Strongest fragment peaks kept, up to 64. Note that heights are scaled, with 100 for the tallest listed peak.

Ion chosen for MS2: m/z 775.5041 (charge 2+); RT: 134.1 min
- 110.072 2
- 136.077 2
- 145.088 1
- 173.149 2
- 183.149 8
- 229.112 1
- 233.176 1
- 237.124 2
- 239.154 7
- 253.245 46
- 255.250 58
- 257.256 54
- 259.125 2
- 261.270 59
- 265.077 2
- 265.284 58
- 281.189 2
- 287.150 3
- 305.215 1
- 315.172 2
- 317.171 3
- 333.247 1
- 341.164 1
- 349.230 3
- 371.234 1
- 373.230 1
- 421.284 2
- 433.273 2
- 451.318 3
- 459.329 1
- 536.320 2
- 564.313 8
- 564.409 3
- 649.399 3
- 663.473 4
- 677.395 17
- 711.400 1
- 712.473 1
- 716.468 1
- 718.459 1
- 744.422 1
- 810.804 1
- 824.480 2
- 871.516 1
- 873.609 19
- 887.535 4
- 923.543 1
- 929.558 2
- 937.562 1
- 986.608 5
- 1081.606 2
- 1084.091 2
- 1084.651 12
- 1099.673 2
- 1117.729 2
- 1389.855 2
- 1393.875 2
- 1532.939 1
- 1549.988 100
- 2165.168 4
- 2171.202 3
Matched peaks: y1 (451.32); y2 (564.41); y3 (663.47); y5 (873.61); y7 (1117.73); b1 (433.27); b2 (564.31); b3 (677.40); b5 (887.54); b6 (986.61); b7 (1099.67); a2 (536.32); a3 (649.40); cleaved tag (305.22)
Proposed sequence: [TMTpro]-QMLPIVLK[TMTpro] - strong, 90%
Elemental formula: C60[13C]14H130N12[15N]4O16S | Monoisotopic mass: 1548.9923 Da | Error: +0.9 ppm | Intensity explained: 14% | Cleavages seen: 6 of 7 | From protein: Protein phosphatase 2, regulatory subunit A, beta (Ppp2r1b, A0A8C2N0K7) | Protein positions: 503-510 | Organism: Cricetulus griseus | Precursor neutral mass: 1548.994 Da | Order taken from the database: P4-I5

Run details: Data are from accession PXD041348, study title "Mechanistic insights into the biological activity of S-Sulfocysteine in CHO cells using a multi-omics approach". Source organism: Cricetulus griseus. Sample details: run type: fraction series; strain: CHO-K1 GS; material: cells; extract: tryptic peptides, high pH reversed-phase fraction; fraction: fraction 4. Proteolytic enzyme: trypsin. Which instrument? timsTOF Pro.